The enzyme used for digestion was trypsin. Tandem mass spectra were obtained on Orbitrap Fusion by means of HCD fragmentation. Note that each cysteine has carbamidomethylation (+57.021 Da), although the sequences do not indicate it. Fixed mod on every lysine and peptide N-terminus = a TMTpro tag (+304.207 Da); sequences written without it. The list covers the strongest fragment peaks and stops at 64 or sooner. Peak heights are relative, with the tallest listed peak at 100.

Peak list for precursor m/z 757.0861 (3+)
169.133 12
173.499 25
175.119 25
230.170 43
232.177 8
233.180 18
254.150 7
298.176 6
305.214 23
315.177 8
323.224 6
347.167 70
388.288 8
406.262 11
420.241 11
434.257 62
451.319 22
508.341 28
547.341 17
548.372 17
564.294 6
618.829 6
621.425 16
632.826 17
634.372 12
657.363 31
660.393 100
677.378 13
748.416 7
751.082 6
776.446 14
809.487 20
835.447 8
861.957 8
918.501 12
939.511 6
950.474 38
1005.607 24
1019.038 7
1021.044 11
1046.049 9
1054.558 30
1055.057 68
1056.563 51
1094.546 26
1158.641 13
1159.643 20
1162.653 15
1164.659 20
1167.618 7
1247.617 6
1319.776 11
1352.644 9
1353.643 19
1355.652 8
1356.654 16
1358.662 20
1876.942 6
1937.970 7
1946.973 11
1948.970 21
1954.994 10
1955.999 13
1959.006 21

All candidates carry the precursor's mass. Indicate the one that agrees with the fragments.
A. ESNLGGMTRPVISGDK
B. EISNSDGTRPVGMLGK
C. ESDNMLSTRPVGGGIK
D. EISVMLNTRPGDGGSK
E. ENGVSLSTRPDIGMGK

B, EISNSDGTRPVGMLGK. Matching the b and y ions to the spectrum gives 5 for A, 16 for B, 4 for C, 6 for D and 5 for E.

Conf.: 99%
Ion assignments: 254.15 PVG internal, 305.21 intact tag, 315.18 GTR internal, 406.26 a1+, 434.26 b1+, 451.32 y1+, 508.34 y2+, 547.34 b2+, 621.43 y3+, 632.83 b9++, 634.37 b3+, 660.39 y10++, 748.42 b4+, 751.08 precursor-H2O+++, 809.49 y5+, 835.45 b5+, 861.96 y14++, 918.50 y15++, 950.47 b6+, 1005.61 y7+, 1247.62 b9-NH3+, 1319.78 y10+